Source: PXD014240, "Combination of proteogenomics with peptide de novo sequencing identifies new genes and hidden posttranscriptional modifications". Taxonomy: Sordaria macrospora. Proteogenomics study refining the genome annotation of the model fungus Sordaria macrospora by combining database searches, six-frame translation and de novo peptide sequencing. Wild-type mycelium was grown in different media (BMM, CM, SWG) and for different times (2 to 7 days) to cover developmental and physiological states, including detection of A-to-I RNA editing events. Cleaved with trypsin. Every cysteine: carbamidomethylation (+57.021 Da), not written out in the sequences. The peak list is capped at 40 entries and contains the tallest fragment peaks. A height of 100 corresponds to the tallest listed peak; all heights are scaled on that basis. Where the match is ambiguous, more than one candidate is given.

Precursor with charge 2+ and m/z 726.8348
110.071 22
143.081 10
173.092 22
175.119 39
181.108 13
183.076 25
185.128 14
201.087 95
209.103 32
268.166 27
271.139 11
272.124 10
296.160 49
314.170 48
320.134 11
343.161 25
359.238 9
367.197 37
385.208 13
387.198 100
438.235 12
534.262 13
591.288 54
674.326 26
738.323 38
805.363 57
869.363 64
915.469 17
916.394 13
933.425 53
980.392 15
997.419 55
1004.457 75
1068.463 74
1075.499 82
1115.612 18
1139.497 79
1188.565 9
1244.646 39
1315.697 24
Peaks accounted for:
| m/z | ion |
|---|---|
| 175.12 | y1 +R |
| 387.20 | y3 +PD |
| 534.26 | y4 +F |
| 591.29 | y5 +G |
| 738.32 | y6 +M[Oxidation] |
| 869.36 | y7 +M |
| 997.42 | y8 +Q |
| 1068.46 | y9 +A |
| 1139.50 | y10 +A |
| 201.09 | b2 +EA |
| 314.17 | b3 +I |
| 385.21 | b4 +A |
| 674.33 | y6-CH4SO |
| 805.36 | y7-CH4SO |
| 933.43 | y8-CH4SO |
| 980.39 | y8-NH3 |
| 1004.46 | y9-CH4SO |
| 1075.50 | y10-CH4SO |
| 183.08 | b2-H2O |
| 296.16 | b3-H2O |
| 367.20 | b4-H2O |
| 438.24 | b5-H2O |
| 173.09 | a2 |
| 143.08 | AA internal |
| 185.13 | AI internal |
| 271.14 | AAQ internal |
First choice: EAIAAQMM[Oxidation]GFPDR
Chance of being right: 98%
Modified residues: oxidation on M8
Monoisotopic mass: 1451.6537 Da
Mass error: +0.9 ppm
Bonds covered: 10 of 12
Protein match: Cyanate hydratase (cyn1, A0A8S9A359)
Protein's organism: Sordaria macrospora
Neutral mass: 1451.655 Da
Order taken from the database: E1-A2, P11-D12